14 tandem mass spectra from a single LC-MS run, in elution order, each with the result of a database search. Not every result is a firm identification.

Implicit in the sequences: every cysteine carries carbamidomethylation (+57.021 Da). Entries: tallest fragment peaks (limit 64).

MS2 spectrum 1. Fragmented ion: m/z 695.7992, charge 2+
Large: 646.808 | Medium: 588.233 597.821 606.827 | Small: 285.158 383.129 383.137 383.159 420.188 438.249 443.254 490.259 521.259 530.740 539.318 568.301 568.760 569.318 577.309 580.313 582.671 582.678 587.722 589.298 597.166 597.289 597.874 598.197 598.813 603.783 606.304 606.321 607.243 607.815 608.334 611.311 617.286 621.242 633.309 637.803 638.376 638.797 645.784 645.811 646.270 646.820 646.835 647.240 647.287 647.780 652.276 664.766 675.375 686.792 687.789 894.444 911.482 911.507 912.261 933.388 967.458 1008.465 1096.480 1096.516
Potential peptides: {"SKS[Phospho]PAS[Phospho]VDRQR": "fairly confident"}
Fragment assignments:
* 1008.465 = y8
* 588.233 = y9^2 +S[Phospho]
* 652.276 = y10^2 +K
* 383.129 = b3 +SKS[Phospho]
* 285.158 = b3-98
* 646.808 = precursor-98^2
* 686.792 = precursor-18^2

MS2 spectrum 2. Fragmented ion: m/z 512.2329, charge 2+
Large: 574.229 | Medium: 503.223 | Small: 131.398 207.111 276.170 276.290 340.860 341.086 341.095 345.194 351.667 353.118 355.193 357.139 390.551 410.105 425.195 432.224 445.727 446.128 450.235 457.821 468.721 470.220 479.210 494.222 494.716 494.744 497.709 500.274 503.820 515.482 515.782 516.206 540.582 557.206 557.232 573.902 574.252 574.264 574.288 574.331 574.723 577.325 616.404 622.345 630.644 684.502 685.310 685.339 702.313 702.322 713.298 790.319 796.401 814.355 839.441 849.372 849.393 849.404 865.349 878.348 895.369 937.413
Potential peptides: {"SSFKPY[Phospho]SK": "confident"}
Fragment assignments:
* 574.229 = y4
* 702.322 = y5 +K
* 351.667 = y5^2
* 849.393 = y6 +F
* 425.195 = y6^2
* 468.721 = y7^2 +S
* 450.235 = b4
* 790.319 = b6 +PY[Phospho]
* 557.206 = y4-17
* 432.224 = b4-18
* 503.223 = precursor-18^2
* 276.170 = int(FK)

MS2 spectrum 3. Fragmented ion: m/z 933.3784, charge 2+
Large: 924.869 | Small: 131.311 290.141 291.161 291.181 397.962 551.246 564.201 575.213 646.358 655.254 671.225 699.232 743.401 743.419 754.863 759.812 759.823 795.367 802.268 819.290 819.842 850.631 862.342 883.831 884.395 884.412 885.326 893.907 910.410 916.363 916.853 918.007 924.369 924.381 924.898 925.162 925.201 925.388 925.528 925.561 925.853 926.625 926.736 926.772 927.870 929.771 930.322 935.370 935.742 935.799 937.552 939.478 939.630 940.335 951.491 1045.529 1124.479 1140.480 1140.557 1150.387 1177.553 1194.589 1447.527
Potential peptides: {"QSDQDMNHS[Phospho]PNIQSGK": "fairly confident"}
Fragment assignments:
* 291.161 = y3 +SGK
* 646.358 = y6 +NIQ
* 743.401 = y7 +P
* 910.410 = y8 +S[Phospho]
* 819.290 = b7
* 1447.527 = b12
* 1194.589 = y11-98
* 759.812 = y13-17^2
* 802.268 = b7-17
* 884.395 = precursor-98^2
* 924.369 = precursor-18^2
* 924.869 = precursor-17^2

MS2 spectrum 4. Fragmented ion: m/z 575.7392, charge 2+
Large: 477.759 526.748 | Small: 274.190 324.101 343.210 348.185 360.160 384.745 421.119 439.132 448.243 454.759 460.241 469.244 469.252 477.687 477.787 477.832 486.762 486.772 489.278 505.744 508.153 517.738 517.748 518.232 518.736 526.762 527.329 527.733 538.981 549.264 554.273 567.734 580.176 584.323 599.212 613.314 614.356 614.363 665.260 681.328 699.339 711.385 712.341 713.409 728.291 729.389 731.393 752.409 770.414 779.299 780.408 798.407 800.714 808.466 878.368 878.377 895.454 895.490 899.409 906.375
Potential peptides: {"RS[Phospho]DSAIS[Phospho]VR": "confident"}
Fragment assignments:
* 274.190 = y2 +VR
* 554.273 = y4 +IS[Phospho]
* 712.341 = y6 +SA
* 324.101 = b2 +RS[Phospho]
* 439.132 = b3 +D
* 343.210 = y3-98
* 527.329 = y5-98
* 614.363 = y6-98
* 729.389 = y7-98
* 421.119 = b3-18
* 508.153 = b4-18
* 580.176 = b5-17
* 779.299 = b7-98
* 878.377 = b8-98
* 526.748 = precursor-98^2

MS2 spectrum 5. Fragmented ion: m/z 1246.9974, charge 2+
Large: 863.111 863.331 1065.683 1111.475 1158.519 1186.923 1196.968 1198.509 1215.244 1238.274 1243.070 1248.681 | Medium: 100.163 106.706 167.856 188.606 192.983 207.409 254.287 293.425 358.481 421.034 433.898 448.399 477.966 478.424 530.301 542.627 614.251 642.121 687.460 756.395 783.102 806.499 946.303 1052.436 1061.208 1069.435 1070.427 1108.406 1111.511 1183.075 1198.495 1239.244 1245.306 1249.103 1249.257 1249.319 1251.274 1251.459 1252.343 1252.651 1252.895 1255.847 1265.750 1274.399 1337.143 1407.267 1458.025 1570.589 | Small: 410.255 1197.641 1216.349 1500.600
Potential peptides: {"TLRES[Phospho]DSAEGDEAES[Phospho]PEQQVR": "tentative", "T[Phospho]LRESDSAEGDEAES[Phospho]PEQQVR": "doubtful", "TLRESDS[Phospho]AEGDEAES[Phospho]PEQQVR": "doubtful"}
Positional isomers that this scan does not fully resolve.
Fragment assignments for the leading candidate:
* 530.301 = y4
* 756.395 = y6 +PE
* 1052.436 = y8 +ES[Phospho]
* 1570.589 = b14

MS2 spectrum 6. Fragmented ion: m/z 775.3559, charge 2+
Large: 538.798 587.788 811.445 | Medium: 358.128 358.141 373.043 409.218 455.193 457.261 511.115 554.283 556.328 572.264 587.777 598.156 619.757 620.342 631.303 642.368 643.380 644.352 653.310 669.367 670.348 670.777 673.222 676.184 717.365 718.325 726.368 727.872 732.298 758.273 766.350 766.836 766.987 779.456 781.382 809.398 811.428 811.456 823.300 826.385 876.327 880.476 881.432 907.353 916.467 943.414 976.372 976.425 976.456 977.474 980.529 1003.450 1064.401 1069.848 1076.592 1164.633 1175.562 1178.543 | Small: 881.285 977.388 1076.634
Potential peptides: {"NSSSPVS[Phospho]PASVPGQR": "confident"}
Fragment assignments:
* 556.328 = y5
* 811.445 = y8 +PAS
* 587.788 = y11^2 +PVS[Phospho]
* 631.303 = y12^2 +S
* 718.325 = y14^2 +SS
* 572.264 = b6
* 907.353 = b9 +S[Phospho]PA
* 880.476 = y9-98
* 1076.592 = y11-98
* 538.798 = y11-98^2
* 358.141 = b4-18
* 455.193 = b5-18
* 976.372 = b10-18
* 726.368 = precursor-98^2
* 766.350 = precursor-18^2
* 766.836 = precursor-17^2

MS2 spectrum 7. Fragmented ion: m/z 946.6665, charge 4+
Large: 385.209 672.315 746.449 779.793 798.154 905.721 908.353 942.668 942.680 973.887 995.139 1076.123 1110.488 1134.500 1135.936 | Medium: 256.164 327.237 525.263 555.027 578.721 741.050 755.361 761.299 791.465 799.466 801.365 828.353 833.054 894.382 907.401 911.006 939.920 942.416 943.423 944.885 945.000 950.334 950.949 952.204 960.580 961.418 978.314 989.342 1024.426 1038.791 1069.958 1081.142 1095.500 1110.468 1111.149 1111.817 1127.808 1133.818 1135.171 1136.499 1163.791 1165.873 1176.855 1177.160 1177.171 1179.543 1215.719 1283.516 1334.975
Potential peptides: {"VGVEASEETPQTSSSSARPGTPSDHQSQEAS[Phospho]QFER": "doubtful", "VGVEASEETPQTSSSSARPGTPSDHQS[Phospho]QEASQFER": "doubtful", "VGVEASEET[Phospho]PQTSSSSARPGTPSDHQSQEASQFER": "doubtful", "VGVEASEETPQTSSSSARPGT[Phospho]PSDHQSQEASQFER": "doubtful"}
Positional isomers that this scan does not fully resolve.
Fragment assignments for the leading candidate:
* 961.418 = y26^3
* 1133.818 = y31^3
* 256.164 = b3 +VGV
* 385.209 = b4 +E
* 672.315 = b7 +ASE
* 801.365 = b8 +E
* 950.949 = b19^2
* 1179.543 = b24^2
* 1111.817 = b32^3
* 525.263 = b6-18
* 1110.488 = b11-17
* 942.416 = precursor-17^4
* 942.668 = precursor-17^4 isotope

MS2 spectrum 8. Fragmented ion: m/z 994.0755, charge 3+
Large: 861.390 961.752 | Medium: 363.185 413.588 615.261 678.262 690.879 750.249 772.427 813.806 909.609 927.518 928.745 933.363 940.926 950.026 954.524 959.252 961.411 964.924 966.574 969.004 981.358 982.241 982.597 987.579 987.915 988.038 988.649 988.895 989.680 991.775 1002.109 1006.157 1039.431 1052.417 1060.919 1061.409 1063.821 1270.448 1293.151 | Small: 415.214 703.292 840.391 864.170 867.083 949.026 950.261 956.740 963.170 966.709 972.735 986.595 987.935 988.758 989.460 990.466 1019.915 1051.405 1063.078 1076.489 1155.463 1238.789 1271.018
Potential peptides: {"ALEEGDGSVSGSS[Phospho]PRS[Phospho]DISQPASQDGMR": "doubtful", "ALEEGDGSVSGS[Phospho]S[Phospho]PRSDISQPASQDGMR": "doubtful", "ALEEGDGS[Phospho]VSGSS[Phospho]PRSDISQPASQDGMR": "doubtful", "ALEEGDGSVS[Phospho]GSS[Phospho]PRSDISQPASQDGMR": "doubtful"}
Positional isomers that this scan does not fully resolve.
Fragment assignments for the leading candidate:
* 363.185 = y3 +GMR
* 861.390 = y8
* 989.460 = y9 +Q
* 1076.489 = y10 +S
* 615.261 = b6
* 940.926 = y17-98^2
* 840.391 = b9-18
* 1051.405 = b20-18^2
* 961.411 = precursor-98^3
* 961.752 = precursor-98^3 isotope
* 990.466 = y9 isotope

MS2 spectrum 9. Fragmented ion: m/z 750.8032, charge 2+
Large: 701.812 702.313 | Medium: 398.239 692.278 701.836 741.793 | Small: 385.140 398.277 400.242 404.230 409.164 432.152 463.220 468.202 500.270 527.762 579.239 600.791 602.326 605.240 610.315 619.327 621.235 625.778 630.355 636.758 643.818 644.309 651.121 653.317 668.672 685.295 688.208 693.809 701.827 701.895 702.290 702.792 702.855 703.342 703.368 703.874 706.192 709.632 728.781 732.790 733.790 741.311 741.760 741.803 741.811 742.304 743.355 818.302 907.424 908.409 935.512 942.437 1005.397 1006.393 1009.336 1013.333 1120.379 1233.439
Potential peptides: {"HCGLS[Phospho]LSST[Phospho]PPGK": "doubtful", "HCGLS[Phospho]LS[Phospho]STPPGK": "doubtful", "HCGLS[Phospho]LSS[Phospho]TPPGK": "doubtful", "HCGLSLS[Phospho]ST[Phospho]PPGK": "doubtful"}
Positional isomers that this scan does not fully resolve.
Fragment assignments for the leading candidate:
* 398.239 = y4
* 468.202 = b4
* 409.164 = b7-18^2
* 1005.397 = b9-98
* 701.812 = precursor-98^2
* 741.793 = precursor-18^2
* 1006.393 = b9-98 isotope

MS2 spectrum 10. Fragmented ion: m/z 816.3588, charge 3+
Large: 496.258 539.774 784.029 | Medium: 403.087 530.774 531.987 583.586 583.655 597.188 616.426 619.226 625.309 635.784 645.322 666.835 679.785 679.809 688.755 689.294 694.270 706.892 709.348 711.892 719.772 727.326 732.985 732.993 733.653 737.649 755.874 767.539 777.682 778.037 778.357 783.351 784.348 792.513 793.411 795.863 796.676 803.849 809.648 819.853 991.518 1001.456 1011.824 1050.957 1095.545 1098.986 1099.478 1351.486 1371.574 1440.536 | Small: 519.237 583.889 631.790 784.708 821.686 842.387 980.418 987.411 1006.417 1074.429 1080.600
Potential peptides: {"YSPTS[Phospho]PKYS[Phospho]PTSPTYSPTTPK": "tentative", "YSPTSPKYS[Phospho]PTS[Phospho]PTYSPTTPK": "doubtful", "YSPTSPKY[Phospho]S[Phospho]PTSPTYSPTTPK": "doubtful", "YSPTS[Phospho]PKYSPTS[Phospho]PTYSPTTPK": "doubtful"}
Positional isomers that this scan does not fully resolve.
Fragment assignments for the leading candidate:
* 793.411 = y7
* 991.518 = y9 +PT
* 496.258 = y9^2
* 539.774 = y10^2 +S
* 803.849 = y14^2
* 1098.986 = y19^2
* 732.993 = y19^3
* 530.774 = y10-18^2
* 1001.456 = y18-98^2
* 1351.486 = b11-18
* 679.785 = b12-98^2
* 719.772 = b12-18^2
* 1099.478 = y19^2 isotope

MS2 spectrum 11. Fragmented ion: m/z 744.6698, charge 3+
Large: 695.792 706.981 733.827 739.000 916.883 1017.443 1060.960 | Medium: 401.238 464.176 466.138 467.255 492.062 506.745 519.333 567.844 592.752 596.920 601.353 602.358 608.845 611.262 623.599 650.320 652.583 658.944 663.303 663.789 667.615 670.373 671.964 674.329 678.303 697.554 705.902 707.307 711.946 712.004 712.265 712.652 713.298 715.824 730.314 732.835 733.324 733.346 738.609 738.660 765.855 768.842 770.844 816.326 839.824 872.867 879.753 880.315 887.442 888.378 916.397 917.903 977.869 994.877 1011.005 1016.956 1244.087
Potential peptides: {"LSSLSLS[Phospho]PANHENQPSEGER": "leaning", "LSSLSLSPANHENQPS[Phospho]EGER": "doubtful"}
Positional isomers that this scan does not fully resolve.
Fragment assignments for the leading candidate:
* 916.397 = y8
* 732.835 = y13^2
* 816.326 = y14^2 +S[Phospho]
* 872.867 = y15^2 +L
* 401.238 = b4
* 601.353 = b6 +SL
* 715.824 = b13^2
* 670.373 = b7-98
* 707.307 = b13-17^2
* 770.844 = b14-18^2
* 712.004 = precursor-98^3
* 738.660 = precursor-18^3
* 739.000 = precursor-17^3

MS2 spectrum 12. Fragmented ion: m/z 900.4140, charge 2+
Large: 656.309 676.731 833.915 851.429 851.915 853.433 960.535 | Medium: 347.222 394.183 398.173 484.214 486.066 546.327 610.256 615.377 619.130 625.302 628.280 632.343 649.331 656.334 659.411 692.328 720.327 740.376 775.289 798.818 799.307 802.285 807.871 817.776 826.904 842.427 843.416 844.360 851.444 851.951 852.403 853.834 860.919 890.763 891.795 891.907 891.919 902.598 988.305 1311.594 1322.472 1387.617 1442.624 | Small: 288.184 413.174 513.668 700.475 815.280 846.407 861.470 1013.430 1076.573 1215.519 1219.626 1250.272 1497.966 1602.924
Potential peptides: {"GQGTAS[Phospho]SGNVSDLAQTVK": "leaning", "GQGT[Phospho]ASSGNVSDLAQTVK": "doubtful", "GQGTASS[Phospho]GNVSDLAQTVK": "doubtful"}
Positional isomers that this scan does not fully resolve.
Fragment assignments for the leading candidate:
* 546.327 = y5
* 659.411 = y6 +L
* 861.470 = y8 +SD
* 960.535 = y9 +V
* 807.871 = y16^2
* 720.327 = y14-17^2
* 398.173 = b5-17
* 484.214 = b6-98
* 851.429 = precursor-98^2
* 891.907 = precursor-17^2

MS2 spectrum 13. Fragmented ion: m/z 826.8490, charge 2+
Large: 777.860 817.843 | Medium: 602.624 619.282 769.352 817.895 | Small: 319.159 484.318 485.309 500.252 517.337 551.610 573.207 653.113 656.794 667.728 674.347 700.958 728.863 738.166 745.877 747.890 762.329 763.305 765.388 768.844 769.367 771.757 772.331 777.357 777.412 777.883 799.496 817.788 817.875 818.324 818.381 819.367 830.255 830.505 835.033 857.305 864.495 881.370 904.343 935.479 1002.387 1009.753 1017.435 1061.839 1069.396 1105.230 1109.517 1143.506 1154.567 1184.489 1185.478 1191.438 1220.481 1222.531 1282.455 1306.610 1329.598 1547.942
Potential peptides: {"EIKLS[Phospho]DDFDS[Phospho]PVK": "confident"}
Fragment assignments:
* 772.331 = y6
* 1002.387 = y8 +DD
* 762.329 = y12^2
* 484.318 = b4
* 881.370 = b7 +S[Phospho]DD
* 1184.489 = y10-98
* 656.794 = y11-98^2
* 777.860 = precursor-98^2
* 817.843 = precursor-18^2

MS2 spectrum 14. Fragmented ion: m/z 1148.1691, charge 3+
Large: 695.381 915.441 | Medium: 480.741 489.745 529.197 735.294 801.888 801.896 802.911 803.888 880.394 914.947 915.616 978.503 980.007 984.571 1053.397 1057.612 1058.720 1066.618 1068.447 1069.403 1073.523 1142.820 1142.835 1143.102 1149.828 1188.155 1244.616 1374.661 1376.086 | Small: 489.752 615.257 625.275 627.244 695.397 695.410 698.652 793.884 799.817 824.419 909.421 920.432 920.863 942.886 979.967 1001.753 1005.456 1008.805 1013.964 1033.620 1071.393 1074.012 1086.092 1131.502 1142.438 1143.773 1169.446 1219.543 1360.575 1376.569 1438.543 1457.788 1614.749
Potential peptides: {"DPDSNPY[Phospho]SLLDTSEPEPPVDSEPGEPPPASAR": "tentative"}
Fragment assignments:
* 695.381 = y7
* 824.419 = y8 +E
* 978.503 = y10 +PG
* 489.752 = y10^2
* 801.888 = y16^2
* 914.947 = y18^2 +PE
* 529.197 = b5
* 1069.403 = b9
* 480.741 = y10-18^2
* 1013.964 = y20-18^2

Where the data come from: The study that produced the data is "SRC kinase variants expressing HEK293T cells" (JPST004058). Sample from Homo sapiens. Sample conditions: strain: HEK293T; material: cell lysate; extract: TiO2 phosphopeptide enrichment. The peptides result from digestion with trypsin.